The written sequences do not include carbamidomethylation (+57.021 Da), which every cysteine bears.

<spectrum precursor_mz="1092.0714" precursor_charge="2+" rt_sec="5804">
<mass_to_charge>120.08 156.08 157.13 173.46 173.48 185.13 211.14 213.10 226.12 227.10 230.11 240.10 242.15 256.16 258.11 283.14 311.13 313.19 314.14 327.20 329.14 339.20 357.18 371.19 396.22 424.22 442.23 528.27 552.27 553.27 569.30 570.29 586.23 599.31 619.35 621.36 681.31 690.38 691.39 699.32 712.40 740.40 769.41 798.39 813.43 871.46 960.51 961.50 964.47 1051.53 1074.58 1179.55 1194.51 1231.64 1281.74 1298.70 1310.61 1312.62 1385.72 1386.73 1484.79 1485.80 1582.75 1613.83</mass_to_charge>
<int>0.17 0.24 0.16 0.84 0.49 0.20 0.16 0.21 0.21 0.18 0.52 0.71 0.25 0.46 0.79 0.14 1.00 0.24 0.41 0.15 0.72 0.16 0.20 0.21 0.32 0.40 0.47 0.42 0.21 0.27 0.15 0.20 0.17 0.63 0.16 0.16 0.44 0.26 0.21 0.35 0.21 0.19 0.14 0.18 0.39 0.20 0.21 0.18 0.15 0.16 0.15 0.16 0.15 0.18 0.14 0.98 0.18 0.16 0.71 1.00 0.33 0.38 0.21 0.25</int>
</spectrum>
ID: EQALQEVSPQLFTIATLTGH (0.99)
PTMs: none
Calculated mass: 2182.1270 Da
Precursor error: +0.6 ppm
Share of listed intensity explained: 70%
Backbone bonds with an ion: 15 of 19
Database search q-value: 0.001
Peak assignments: 120.08 is imm F, 156.08 is y1+, 157.13 is internal AL-CO, 185.13 is internal AL, 213.10 is y2+, 226.12 is internal PQ, 230.11 is a2+, 240.10 is b2-H2O+, 242.15 is internal LQ, 258.11 is b2+, 311.13 is b3-H2O+, 313.19 is internal QAL, 314.14 is y3+, 329.14 is b3+, 339.20 is internal PQL, 357.18 is internal QEV, 371.19 is internal LQE, 424.22 is b4-H2O+, 442.23 is b4+, 528.27 is y5+, 552.27 is b5-H2O+, 570.29 is b5+, 599.31 is y6+, 681.31 is b6-H2O+, 699.32 is b6+, 712.40 is y7+, 798.39 is b7+, 813.43 is y8+, 871.46 is y16++, 960.51 is y9+, 964.47 is b9-H2O+, 1298.70 is y12+, 1385.72 is y13+, 1386.73 is y13+ iso1, 1484.79 is y14+, 1485.80 is y14+ iso1, 1613.83 is y15+

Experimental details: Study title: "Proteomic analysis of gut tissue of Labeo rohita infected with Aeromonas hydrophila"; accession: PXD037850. The analysed material came from Labeo rohita. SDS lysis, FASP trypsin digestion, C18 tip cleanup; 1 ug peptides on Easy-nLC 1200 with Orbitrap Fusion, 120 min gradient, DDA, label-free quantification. Experimental condition: material: intestine tissue; treatment: vehicle (PBS injection); time: 48 hours post infection. The sample was digested using trypsin. The peptide ions were fragmented by HCD; the mass spectrometer was Orbitrap Fusion.